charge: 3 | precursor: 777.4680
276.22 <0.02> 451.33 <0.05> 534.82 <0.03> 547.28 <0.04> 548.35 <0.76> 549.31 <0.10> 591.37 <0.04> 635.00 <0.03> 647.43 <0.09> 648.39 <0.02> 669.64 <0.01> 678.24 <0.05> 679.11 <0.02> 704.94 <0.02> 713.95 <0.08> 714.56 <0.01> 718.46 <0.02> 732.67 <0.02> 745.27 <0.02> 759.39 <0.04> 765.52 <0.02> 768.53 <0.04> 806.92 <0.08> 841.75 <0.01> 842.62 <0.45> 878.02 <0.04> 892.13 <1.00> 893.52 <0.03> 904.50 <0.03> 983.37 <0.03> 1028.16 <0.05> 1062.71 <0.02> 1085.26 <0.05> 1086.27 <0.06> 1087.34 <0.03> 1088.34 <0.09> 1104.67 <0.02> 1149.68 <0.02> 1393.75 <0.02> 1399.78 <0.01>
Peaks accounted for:
| m/z | ion |
|---|---|
| 451.33 | y1 +K[+304.2071] |
| 548.35 | y2 +P |
| 647.43 | y3 +V |
| 904.50 | y6 +EGA |
| 1149.68 | y9 +SSA |
| 534.82 | b4^2+ |
| 591.37 | b5^2+ +L |
| 635.00 | b6^2+ +S |
| 678.24 | b7^2+ +S |
| 713.95 | b8^2+ +A |
| 806.92 | b10^2+ +EG |
| 842.62 | b11^2+ +A |
| 892.13 | b12^2+ +V |
| 704.94 | b8-18^2+ |
| 893.52 | a3 |
| 549.31 | y2 isotope |
| 648.39 | y3 isotope |
Possible sequences: {"[+304.2071]-K[+304.2071]SPFLSSAEGAVPK[+304.2071]": 0.99}
Formula: C88[13C]21H179N19[15N]6O29
Explained intensity: 81%
Bonds covered: 9 of 13
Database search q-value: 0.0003
Taxon: Homo sapiens
Residues the ladder does not order: K1-F4, E9-G10

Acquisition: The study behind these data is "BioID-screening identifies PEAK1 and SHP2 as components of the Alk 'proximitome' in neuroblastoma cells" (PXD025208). The sample analysed here came from Homo sapiens. Protease for the digest: trypsin. Acquisition details: instrument Orbitrap Fusion Lumos, fragmentation CID. Expect fragment mass errors of up to 0.5 m/z.